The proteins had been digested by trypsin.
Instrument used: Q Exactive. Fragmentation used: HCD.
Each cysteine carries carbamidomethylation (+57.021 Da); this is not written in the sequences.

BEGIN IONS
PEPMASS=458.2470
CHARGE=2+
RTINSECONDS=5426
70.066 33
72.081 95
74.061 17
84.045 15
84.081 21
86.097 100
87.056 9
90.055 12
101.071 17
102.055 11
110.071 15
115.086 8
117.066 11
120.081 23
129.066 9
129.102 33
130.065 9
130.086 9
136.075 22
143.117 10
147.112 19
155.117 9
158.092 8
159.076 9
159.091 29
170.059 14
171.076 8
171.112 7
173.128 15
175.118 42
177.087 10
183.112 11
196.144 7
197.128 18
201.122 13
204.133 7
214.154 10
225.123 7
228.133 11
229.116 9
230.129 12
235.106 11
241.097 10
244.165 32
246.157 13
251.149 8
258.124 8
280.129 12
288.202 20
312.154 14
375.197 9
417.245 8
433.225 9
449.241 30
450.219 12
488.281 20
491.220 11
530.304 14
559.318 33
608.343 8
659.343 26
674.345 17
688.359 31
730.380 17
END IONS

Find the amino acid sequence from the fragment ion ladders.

With m/z 458.2470 and charge 2+, the precursor has a neutral mass of 914.479 Da.

Start at 19.018 (water plus a proton) and follow the y series from the C-terminus:
y1 175.118: +156.100 = R
y2 288.202: +113.084 = L/I
y3 417.245: +129.043 = E
y4 488.281: +71.036 = A
y5 559.318: +71.037 = A
y6 674.345: +115.027 = D
Whole peptide (MH+) minus the last y ion: 241.14 = a gap consistent with L/I + Q

The steps fix [241.14]DAAELR, where a mass stands for residues that they leave open. Each L may be isoleucine.

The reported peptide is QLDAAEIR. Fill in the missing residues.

241.14 Da is QL, whose residues add up to 241.143.
The peptide's calculated mass is 914.482 Da.

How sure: almost certain
Peak labels:
175.118	y1
288.202	y2
417.245	y3
488.281	y4
559.318	y5
674.345	y6
158.092	y1-NH3
225.123	b2-NH3
101.071	a1
214.154	a2
449.241	precursor-H2O++
84.045	imm E-H2O
86.097	imm L/I
102.055	imm E